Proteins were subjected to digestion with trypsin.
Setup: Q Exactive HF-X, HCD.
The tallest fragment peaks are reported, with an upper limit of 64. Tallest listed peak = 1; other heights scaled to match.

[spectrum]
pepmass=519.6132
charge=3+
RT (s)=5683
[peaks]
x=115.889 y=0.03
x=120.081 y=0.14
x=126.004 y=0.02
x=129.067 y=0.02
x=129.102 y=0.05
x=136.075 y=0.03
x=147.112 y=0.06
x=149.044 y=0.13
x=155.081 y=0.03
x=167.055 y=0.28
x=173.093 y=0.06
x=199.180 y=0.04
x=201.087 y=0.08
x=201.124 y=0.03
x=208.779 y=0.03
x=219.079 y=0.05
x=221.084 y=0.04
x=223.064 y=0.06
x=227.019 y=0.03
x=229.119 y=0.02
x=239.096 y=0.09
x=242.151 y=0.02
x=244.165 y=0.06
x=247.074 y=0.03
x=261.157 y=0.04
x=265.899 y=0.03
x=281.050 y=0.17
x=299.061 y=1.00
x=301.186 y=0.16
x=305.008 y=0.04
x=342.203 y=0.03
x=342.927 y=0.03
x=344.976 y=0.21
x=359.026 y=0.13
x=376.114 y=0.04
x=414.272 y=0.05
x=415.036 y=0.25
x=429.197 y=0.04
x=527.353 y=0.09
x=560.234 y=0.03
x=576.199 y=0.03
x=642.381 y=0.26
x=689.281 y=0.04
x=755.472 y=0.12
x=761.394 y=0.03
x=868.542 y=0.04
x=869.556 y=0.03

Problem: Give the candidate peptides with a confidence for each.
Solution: AELDMELLDLLGPK
Confidence: 99%

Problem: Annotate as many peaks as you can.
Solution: y1 (147.112), y2 (244.165), y3 (301.186), y4 (414.272), y5 (527.353), y6 (642.381), y7 (755.472), y8 (868.542), b2 (201.087), b4 (429.197), b5 (560.234), b6 (689.281), y1-H2O (129.102), a2 (173.093), int(LLD) (342.203), int(DME) (376.114)

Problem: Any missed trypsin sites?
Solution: No missed cleavages.

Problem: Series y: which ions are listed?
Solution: y1, y2, y3, y4, y5, y6, y7 and y8.

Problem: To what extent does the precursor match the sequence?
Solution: m/z calculated: 519.6129. Resulting error: +0.7 ppm.

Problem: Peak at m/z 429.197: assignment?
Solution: Peak at m/z 429.197, assigned b4: the first 4 residues (AELD), charge 1+.